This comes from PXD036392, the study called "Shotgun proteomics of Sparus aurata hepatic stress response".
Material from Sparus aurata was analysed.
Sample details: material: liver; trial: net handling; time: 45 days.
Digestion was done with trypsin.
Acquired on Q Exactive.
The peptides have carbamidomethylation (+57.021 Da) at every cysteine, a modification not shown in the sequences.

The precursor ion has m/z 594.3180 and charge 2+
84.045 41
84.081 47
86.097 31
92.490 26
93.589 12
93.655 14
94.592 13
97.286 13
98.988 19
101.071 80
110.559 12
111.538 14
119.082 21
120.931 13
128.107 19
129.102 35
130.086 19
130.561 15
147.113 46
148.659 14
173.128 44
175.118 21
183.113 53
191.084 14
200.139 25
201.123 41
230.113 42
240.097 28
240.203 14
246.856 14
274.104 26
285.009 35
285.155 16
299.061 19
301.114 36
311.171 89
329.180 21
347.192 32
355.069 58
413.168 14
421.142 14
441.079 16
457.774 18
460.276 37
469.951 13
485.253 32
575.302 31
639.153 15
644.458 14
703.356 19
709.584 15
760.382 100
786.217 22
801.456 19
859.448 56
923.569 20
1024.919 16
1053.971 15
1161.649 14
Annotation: 147.113 -> y1, 347.192 -> y3, 460.276 -> y4, 575.302 -> y5, 703.356 -> y6, 760.382 -> y7, 859.448 -> y8, 201.123 -> b2, 329.180 -> b3, 129.102 -> y1-H2O, 130.086 -> y1-NH3, 485.253 -> y9-H2O(2+), 183.113 -> b2-H2O, 311.171 -> b3-H2O, 173.128 -> a2, 285.155 -> internal QVG, 301.114 -> internal GQD, 84.045 -> imm E-H2O, 84.081 -> imm K-NH3, 86.097 -> imm L/I, 101.071 -> imm Q
Possible sequences:
* VTQVGQDLAEK: 99%
Precursor mass error: +1.8 ppm | Matched intensity: 55%